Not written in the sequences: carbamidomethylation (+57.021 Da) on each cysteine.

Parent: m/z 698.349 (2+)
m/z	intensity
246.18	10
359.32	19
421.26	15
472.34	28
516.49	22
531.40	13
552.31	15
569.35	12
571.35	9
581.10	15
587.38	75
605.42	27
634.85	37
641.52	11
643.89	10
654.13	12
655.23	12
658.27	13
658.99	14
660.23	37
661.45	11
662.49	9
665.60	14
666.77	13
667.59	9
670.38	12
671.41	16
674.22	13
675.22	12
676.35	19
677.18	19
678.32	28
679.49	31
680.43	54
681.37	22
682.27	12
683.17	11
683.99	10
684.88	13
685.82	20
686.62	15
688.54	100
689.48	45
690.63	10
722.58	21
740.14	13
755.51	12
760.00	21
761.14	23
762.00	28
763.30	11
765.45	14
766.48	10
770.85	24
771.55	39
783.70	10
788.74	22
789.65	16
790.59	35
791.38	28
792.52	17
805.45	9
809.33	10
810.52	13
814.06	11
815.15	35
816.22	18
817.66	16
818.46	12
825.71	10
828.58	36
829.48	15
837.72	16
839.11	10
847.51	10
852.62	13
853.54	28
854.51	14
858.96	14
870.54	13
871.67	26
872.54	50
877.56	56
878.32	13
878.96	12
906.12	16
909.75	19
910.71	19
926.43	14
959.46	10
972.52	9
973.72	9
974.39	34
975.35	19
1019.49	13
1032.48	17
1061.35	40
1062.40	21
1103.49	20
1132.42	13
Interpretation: EYACTAIDIIAR
Probability: 0.99
Calculated mass: 1394.6864 Da; Bonds covered: 8 of 11; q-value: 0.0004; Measured neutral mass: 1394.683 Da; Residues whose order the peaks leave open: E1-Y2, A6-I7, A11-R12
Fragment annotation: {"y(2)": 246.18, "y(3)": 359.32, "y(4)": 472.34, "y(5)": 587.38, "y(7)": 771.55, "y(8)": 872.54, "y(9)": 1032.48, "y(10)": 1103.49, "b(7)": 809.33, "b(6)-H2O": 678.32, "b(9)-H2O": 1019.49}

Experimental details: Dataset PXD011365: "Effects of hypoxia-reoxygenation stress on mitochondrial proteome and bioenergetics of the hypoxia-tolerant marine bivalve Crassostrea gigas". Sample source (organism): Magallana gigas. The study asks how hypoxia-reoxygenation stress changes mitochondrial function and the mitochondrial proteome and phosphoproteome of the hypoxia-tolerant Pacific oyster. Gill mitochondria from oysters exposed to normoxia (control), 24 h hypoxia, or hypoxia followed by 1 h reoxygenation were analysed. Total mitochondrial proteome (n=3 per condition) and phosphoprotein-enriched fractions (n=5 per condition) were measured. Sample details: material: gill mitochondria; extract: phosphoprotein-enriched mitochondrial proteins. Protein digestion was performed with trypsin. Expect fragment mass errors of up to 0.5 m/z.